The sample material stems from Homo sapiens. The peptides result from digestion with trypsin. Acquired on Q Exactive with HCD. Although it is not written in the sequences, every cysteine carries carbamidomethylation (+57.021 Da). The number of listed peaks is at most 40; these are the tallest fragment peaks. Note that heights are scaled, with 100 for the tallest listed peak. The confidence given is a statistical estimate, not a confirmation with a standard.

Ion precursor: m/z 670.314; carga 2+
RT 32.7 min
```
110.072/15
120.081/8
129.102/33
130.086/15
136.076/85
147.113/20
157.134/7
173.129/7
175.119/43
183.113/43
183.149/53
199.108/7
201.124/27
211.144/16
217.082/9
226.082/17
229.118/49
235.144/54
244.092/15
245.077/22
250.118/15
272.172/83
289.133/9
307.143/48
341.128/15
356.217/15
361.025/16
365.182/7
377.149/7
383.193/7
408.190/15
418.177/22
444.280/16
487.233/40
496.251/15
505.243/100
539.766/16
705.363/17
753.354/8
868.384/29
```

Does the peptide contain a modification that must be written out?
No, there is none to report.

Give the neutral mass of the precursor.
1338.613 Da, from (m/z − 1.00728) × 2.

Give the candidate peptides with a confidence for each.
IDENYSLPTCK
Confidence: secure

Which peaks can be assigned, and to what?
mz,ion
505.24,y4
136.08,Y immonium
229.12,b2
307.14,y2
487.23,y4-H2O
129.10,y1-H2O
201.12,a2
147.11,y1
705.36,y6
130.09,y1-NH3
408.19,y3
289.13,y2-H2O

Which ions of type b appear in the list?
b2.